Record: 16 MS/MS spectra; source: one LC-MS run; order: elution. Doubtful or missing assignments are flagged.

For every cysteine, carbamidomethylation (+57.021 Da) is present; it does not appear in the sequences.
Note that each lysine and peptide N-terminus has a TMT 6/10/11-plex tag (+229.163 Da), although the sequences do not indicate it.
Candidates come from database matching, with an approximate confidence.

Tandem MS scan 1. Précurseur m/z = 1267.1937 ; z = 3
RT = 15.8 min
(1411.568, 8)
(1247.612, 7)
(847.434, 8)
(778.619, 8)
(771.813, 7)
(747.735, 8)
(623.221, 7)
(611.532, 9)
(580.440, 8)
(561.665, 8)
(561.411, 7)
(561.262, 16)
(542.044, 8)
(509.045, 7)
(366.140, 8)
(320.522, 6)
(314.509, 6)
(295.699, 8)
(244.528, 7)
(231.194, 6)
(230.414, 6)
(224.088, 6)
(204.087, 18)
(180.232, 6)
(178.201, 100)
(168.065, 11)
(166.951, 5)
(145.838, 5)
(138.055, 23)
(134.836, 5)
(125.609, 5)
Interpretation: unassigned

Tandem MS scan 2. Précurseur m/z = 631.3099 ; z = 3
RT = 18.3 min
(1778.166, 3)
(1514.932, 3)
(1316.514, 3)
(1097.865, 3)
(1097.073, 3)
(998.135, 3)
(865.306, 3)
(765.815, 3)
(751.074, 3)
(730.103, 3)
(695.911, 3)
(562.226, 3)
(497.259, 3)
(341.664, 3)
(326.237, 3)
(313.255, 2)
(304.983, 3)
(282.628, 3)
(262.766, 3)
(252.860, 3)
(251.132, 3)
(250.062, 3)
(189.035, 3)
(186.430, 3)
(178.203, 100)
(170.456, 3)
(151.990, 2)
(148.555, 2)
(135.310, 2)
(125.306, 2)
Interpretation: unidentified

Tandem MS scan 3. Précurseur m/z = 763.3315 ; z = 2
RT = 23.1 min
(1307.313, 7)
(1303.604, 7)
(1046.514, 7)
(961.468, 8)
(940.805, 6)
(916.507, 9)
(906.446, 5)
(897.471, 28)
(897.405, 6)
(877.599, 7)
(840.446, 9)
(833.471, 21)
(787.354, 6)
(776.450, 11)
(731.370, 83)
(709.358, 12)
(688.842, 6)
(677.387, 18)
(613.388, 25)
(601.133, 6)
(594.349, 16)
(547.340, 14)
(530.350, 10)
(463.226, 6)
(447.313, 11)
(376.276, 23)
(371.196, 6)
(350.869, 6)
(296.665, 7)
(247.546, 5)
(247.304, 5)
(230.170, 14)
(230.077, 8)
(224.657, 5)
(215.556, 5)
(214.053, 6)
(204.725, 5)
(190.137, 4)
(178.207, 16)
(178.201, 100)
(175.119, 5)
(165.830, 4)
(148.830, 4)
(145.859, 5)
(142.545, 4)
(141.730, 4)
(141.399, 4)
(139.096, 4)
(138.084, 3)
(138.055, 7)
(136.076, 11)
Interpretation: no confident match

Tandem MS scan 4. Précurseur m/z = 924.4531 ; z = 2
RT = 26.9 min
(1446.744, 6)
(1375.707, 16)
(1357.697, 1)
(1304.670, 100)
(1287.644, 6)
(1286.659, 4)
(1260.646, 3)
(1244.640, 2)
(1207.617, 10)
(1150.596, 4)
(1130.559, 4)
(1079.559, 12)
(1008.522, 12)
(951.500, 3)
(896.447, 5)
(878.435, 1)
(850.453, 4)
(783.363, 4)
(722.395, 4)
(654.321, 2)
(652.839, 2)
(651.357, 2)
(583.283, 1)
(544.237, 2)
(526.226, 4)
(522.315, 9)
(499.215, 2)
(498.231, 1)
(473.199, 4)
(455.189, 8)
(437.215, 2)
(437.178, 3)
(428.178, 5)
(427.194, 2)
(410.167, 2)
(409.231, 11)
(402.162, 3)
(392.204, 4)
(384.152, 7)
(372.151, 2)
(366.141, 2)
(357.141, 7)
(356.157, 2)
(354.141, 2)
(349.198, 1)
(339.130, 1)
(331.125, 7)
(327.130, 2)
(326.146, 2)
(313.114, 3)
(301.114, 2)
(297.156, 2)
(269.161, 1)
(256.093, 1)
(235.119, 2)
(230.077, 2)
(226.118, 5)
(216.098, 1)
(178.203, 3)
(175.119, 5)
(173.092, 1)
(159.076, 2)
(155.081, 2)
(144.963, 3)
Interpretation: unidentified

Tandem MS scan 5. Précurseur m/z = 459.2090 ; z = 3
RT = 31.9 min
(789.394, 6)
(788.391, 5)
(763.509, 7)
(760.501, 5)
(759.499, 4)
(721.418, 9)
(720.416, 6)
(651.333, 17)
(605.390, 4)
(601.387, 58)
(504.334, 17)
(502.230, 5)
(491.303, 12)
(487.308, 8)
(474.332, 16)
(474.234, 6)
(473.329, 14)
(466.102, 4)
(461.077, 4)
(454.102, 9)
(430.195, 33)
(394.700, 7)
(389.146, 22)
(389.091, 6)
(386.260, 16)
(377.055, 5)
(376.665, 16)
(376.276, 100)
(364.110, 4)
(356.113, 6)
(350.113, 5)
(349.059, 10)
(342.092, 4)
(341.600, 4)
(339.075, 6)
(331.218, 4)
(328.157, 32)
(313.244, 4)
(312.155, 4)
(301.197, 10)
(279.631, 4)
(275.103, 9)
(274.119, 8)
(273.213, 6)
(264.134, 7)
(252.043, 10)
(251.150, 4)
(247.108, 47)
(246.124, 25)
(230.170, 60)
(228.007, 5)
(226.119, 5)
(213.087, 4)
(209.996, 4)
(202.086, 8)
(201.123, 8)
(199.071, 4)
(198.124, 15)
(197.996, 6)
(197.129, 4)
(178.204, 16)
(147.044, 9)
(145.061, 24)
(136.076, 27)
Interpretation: unknown

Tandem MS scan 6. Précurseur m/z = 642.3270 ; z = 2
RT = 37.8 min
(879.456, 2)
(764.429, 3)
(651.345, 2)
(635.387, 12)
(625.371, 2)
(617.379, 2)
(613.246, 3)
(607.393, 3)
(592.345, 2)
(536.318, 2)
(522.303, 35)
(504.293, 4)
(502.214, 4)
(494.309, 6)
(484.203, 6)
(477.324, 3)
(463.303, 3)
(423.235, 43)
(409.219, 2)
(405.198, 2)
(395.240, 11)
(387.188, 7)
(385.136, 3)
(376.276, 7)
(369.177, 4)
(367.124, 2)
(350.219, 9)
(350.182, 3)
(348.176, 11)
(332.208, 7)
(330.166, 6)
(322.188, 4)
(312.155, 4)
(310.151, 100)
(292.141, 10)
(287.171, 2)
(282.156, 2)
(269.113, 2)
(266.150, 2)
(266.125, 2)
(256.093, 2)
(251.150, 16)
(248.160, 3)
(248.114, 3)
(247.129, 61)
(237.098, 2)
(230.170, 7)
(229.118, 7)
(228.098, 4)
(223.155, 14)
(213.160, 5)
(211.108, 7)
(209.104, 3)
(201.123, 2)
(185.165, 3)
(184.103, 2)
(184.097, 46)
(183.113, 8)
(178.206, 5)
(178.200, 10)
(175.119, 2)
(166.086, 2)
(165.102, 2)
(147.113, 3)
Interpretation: no confident match

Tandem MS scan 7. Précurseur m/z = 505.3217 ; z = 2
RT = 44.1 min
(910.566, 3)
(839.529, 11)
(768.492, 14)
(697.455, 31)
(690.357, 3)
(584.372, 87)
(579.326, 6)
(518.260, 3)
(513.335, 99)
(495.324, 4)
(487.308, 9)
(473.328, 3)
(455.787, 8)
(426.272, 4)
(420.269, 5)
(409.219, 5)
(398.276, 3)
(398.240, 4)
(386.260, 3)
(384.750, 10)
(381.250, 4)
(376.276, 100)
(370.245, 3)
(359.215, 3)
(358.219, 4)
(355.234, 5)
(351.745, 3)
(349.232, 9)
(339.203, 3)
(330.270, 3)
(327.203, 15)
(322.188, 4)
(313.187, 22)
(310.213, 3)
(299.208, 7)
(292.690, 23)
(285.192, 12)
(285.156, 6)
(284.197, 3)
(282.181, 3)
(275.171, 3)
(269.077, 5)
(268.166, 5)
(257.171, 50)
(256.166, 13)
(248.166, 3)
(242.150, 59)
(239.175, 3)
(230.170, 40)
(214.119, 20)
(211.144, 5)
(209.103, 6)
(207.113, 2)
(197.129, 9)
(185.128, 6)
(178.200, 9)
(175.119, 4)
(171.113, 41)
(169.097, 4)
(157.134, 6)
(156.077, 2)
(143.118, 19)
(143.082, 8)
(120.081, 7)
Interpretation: no reliable match

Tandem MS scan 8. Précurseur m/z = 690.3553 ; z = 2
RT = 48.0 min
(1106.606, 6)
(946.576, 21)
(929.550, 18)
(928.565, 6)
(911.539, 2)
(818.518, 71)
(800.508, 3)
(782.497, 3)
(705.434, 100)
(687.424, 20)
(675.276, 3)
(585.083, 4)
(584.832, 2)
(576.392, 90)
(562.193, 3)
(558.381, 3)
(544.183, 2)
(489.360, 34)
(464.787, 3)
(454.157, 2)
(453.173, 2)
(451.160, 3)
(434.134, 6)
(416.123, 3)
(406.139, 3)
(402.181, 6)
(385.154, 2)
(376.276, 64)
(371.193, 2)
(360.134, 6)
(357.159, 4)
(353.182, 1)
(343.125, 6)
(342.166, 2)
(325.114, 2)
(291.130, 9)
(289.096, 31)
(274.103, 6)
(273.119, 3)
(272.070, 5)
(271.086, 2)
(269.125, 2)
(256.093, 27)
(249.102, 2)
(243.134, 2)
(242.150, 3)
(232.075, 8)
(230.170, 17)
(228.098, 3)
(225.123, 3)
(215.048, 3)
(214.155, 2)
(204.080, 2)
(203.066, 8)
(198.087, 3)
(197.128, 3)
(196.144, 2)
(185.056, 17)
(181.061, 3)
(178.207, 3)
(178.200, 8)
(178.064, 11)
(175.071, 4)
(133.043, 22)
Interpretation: unknown

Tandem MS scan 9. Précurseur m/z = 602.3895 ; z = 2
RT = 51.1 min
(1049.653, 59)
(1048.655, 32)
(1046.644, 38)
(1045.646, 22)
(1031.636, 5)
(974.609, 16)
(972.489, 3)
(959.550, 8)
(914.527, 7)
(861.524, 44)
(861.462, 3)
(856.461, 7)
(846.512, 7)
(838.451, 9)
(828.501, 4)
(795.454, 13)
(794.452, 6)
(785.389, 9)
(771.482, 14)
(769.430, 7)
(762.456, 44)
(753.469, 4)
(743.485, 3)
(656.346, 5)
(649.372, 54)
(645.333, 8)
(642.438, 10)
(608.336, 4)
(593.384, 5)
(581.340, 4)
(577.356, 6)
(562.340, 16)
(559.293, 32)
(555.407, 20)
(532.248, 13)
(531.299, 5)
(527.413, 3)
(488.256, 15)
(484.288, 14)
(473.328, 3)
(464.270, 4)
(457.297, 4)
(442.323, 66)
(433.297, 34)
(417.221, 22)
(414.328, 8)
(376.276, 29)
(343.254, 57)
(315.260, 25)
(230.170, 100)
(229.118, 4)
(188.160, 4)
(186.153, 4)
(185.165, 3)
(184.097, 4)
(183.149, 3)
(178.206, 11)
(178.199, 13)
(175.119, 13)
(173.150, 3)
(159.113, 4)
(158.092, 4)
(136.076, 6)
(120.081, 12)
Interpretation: LVISEGK (0.90)
Assigned peaks:
intact tag	230.170
b2	442.323
b1	343.254
y4	649.372
y6	861.524
y5	762.456
y2	433.297
y1	376.276
a1	315.260
b3	555.407
y3	562.340
b5	771.482
b4	642.438
a2	414.328
prec-H2O^2	593.384
b6	828.501
b5-H2O	753.469
a3	527.413
a5	743.485

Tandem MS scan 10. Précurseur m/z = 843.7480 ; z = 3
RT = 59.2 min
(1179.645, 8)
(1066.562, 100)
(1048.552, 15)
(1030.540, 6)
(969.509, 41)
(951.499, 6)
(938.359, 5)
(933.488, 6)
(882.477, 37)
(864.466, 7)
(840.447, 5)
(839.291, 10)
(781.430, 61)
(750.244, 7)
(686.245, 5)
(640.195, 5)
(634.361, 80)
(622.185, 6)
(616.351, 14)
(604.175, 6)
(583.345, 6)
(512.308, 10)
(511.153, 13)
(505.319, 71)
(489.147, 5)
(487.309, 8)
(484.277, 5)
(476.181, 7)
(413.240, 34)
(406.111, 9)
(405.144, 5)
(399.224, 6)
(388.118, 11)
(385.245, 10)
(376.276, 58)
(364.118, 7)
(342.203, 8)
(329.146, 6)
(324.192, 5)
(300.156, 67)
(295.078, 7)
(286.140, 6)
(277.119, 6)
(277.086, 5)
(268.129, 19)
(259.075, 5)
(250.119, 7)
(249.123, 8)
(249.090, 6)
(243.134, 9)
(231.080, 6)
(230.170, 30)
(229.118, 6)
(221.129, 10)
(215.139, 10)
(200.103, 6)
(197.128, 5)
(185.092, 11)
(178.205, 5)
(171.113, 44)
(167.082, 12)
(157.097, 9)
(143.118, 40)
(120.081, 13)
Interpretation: no reliable match

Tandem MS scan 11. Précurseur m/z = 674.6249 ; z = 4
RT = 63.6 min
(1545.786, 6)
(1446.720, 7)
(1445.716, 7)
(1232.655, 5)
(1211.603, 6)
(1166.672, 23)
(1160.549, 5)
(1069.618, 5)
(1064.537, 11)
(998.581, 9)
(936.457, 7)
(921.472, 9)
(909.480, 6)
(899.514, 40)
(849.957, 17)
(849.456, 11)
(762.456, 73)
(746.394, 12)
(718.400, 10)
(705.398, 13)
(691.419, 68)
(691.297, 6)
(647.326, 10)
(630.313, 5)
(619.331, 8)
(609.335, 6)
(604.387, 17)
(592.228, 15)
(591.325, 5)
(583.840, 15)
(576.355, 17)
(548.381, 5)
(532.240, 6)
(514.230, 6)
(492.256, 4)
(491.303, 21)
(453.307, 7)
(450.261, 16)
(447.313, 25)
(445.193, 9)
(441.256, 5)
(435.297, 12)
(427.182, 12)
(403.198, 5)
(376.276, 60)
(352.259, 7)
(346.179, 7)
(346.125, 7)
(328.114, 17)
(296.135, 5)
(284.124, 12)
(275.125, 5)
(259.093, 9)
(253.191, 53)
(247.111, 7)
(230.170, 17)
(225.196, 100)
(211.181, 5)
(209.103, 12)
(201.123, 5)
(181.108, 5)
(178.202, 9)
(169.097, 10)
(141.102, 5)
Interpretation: not identified

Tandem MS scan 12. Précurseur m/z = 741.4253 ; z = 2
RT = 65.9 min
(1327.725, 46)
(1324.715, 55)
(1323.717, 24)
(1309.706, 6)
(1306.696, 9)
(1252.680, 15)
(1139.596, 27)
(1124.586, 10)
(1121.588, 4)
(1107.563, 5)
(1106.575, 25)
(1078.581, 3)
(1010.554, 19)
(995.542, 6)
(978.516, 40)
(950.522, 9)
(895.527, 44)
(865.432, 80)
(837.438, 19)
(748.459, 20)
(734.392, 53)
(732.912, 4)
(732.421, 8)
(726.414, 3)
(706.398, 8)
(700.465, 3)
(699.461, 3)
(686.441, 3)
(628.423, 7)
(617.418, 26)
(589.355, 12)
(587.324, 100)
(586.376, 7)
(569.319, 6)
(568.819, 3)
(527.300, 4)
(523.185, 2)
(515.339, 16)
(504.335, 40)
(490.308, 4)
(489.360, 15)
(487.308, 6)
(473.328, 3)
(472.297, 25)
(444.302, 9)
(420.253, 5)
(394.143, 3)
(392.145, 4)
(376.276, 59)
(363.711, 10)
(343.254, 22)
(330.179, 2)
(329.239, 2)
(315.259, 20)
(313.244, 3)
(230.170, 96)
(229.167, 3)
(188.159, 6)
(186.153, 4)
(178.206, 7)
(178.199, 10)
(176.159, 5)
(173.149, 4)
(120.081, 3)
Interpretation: LEDFMIQK (0.99)
Assigned peaks:
b3	587.324
intact tag	230.170
b5	865.432
y1	376.276
b4	734.392
y5	895.527
y2	504.335
b6	978.516
y7	1139.596
y3	617.418
b7	1106.575
b2	472.297
b1	343.254
a1	315.259
y4	748.459
y6	1010.554
a5	837.438
a6	950.522
a2	444.302
a4	706.398
prec-H2O^2	732.421
y2-NH3	487.308
internal-EDF	392.145
prec-NH3^2	732.912
y7-H2O	1121.588
a7	1078.581
F immonium	120.081
internal-DFM	394.143
internal-EDFM	523.185

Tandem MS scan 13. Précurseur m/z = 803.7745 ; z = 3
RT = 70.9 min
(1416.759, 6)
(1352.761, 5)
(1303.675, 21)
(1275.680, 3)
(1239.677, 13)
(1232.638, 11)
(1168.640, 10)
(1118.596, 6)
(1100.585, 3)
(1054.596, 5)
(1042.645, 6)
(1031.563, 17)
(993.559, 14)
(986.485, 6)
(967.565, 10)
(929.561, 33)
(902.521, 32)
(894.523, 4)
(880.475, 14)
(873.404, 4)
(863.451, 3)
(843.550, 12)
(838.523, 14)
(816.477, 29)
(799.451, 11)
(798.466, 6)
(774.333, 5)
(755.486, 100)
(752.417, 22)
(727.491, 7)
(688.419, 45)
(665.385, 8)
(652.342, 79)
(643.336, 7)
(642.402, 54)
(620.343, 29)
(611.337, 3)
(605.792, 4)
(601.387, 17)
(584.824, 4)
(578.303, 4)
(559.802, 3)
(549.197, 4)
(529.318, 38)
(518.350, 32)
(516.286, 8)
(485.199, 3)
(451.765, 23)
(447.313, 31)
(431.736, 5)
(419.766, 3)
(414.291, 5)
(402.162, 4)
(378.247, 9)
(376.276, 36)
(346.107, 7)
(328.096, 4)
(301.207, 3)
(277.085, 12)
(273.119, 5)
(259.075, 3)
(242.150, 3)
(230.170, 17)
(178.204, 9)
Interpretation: ALDLLM(ox)ESNAIIQSM(ox)AAK (0.99)
Assigned peaks:
b5	755.486
b4	642.402
y5-CH4SO	688.419
b3	529.318
y1	376.276
y7-CH4SO	929.561
y3	518.350
b6	902.521
y2	447.313
y6-CH4SO	816.477
y5	752.417
b10	1303.675
y4-CH4SO	601.387
intact tag	230.170
b7	1031.563
y7	993.559
y6	880.475
b6-CH4SO	838.523
b10-CH4SO	1239.677
internal-M(ox)E	277.085
b9	1232.638
b9-CH4SO	1168.640
b7-CH4SO	967.565
y4	665.385
a5	727.491
b11	1416.759
y8-CH4SO	1042.645
b8	1118.596
b11-CH4SO	1352.761
internal-SNA	273.119
y6-H2O^2	431.736
b8-CH4SO	1054.596
b2	414.291
internal-ESNA	402.162
y6-NH3	863.451
b1	301.207
a10	1275.680
internal-M(ox)E-H2O	259.075
internal-IQ	242.150
b8-H2O	1100.585

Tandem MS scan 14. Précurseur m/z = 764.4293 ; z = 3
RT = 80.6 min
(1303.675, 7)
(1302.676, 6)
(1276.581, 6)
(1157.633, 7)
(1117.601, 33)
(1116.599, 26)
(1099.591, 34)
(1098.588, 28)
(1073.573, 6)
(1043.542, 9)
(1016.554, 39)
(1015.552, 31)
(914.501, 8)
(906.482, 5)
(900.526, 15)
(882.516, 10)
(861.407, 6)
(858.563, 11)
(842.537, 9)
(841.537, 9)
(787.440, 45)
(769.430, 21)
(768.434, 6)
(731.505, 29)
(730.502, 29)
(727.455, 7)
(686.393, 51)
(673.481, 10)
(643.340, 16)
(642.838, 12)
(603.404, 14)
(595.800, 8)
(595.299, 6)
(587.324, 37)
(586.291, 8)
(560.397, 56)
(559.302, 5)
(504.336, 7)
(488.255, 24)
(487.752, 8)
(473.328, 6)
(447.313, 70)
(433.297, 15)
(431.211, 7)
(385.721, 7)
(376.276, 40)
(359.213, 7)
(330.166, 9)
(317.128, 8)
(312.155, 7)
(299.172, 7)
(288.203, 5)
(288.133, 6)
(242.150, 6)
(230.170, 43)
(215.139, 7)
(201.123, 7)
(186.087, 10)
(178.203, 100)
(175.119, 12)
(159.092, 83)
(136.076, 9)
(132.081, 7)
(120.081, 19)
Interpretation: unassigned

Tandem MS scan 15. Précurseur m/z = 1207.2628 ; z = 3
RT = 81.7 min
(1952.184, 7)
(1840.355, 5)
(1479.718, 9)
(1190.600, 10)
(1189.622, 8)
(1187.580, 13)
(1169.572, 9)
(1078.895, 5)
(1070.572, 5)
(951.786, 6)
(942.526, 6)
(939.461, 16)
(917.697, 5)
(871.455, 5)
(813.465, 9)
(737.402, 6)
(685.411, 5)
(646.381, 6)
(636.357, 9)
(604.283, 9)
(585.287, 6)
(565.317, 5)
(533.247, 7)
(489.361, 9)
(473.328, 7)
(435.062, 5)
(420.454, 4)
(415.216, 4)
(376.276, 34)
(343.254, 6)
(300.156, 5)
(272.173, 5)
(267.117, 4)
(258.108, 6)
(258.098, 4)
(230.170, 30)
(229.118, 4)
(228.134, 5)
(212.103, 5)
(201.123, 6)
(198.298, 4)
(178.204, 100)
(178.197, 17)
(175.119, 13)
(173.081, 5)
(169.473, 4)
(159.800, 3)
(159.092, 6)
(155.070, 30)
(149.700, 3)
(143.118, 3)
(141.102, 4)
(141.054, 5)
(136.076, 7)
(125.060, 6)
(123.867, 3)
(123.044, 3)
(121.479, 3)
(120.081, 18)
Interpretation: no confident match

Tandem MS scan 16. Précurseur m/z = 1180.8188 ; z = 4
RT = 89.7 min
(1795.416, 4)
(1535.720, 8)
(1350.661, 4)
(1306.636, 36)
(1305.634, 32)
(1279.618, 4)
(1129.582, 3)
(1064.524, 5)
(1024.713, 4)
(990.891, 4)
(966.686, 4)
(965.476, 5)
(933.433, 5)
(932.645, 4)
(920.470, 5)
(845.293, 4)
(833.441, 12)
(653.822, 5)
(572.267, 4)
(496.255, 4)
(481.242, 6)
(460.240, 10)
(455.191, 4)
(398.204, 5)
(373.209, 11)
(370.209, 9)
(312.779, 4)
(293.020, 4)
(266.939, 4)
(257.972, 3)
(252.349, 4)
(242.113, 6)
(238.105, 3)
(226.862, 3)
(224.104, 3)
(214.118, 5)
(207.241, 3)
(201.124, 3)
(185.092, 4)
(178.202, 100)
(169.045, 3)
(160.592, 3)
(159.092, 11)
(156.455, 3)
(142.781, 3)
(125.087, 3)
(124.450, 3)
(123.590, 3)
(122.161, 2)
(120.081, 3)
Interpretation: not identified

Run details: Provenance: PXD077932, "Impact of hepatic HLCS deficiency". Species sampled: Mus musculus. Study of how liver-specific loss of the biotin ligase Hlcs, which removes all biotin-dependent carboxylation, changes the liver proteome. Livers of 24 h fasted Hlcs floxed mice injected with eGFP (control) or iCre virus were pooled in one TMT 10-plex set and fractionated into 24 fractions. The sample: run type: fraction series; material: liver; genotype: Hlcs floxed; time: 24 h fasted; tmt mix: eGFP-injected control and iCre-injected Hlcs liver knockout; fraction: 10. The protease here was trypsin. Recorded with HCD fragmentation (instrument: Orbitrap Fusion Lumos).